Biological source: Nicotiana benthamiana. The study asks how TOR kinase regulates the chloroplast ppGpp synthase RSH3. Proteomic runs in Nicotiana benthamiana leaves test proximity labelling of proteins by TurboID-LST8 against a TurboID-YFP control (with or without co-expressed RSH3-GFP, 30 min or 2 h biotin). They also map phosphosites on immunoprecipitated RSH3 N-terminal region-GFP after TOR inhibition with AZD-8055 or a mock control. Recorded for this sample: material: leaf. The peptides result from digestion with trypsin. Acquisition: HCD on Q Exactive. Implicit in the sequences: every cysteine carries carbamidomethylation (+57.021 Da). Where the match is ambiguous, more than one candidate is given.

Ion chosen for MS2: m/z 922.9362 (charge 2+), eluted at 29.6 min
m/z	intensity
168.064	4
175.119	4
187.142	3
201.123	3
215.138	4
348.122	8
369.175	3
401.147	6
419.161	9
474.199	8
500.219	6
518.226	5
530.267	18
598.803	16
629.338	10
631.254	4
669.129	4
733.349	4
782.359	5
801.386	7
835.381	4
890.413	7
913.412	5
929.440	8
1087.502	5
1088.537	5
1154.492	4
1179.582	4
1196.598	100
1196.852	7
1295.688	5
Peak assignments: y1 +R at 175.12, y5 at 530.27, y6 +V at 629.34, y8 +GD at 801.39, y9 +Q at 929.44, y12 +PGL at 1196.60, y12^2 at 598.80, b4 at 419.16, y12-NH3 at 1179.58, b4-H2O at 401.15, b6-H2O at 631.25, int MSE at 348.12, int GDVP at 369.18
Suggested sequence: AMSEMVPGLQGDVPSNGR (fairly confident)
Chemical formula: C75H125N23O27S2
Mass error: +1.2 ppm
Share of listed intensity explained: 69%
Bonds covered: 7 of 17
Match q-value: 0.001
Precursor neutral mass: 1843.858 Da
Residues the ladder does not order: A1-E4, M5-V6, P7-L9, G11-D12, P14-G17